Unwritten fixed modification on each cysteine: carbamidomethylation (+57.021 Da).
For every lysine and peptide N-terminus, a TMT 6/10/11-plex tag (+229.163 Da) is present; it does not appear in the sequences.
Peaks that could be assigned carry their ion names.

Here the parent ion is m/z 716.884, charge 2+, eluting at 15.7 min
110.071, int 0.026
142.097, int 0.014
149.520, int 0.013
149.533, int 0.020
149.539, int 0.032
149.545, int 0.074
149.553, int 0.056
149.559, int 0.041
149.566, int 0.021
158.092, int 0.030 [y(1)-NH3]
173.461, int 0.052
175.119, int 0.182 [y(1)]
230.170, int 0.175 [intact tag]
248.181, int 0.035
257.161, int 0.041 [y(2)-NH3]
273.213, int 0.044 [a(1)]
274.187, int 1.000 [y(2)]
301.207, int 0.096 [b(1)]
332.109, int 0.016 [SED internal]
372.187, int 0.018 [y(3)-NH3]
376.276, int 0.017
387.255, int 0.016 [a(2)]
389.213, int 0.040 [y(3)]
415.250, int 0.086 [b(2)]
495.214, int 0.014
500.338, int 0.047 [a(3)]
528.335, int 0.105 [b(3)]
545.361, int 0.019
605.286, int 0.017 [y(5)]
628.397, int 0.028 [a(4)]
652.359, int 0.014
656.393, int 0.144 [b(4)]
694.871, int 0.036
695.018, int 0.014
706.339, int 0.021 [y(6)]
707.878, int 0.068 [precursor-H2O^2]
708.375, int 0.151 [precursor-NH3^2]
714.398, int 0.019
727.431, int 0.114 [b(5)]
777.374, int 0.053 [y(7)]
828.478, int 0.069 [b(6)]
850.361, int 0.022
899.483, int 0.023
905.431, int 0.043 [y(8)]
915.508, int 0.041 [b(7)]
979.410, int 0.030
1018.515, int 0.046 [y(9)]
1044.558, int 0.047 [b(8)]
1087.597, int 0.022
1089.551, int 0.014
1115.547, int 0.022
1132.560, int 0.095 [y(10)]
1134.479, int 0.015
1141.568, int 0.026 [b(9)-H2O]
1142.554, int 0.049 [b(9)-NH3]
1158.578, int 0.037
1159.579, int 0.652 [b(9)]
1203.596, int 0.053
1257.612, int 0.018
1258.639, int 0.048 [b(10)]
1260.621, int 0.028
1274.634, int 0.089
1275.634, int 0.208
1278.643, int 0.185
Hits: {"ANLQATSEDVR": "secure, 99%"}
PTMs: only the fixed ones
Calculated monoisotopic mass: 1431.7521 Da
Explained intensity: 74%
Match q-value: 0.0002
Observed mass: 1431.753 Da
Stretches of unproven order: none

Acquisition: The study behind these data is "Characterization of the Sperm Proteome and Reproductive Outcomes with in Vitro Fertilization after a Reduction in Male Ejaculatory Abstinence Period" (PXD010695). The sample under study is from Homo sapiens. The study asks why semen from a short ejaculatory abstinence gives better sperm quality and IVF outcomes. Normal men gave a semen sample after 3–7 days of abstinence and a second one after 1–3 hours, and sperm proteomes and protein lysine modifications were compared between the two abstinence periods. The proteins were cleaved with trypsin. Tandem mass spectra were obtained on Orbitrap Fusion by means of HCD fragmentation.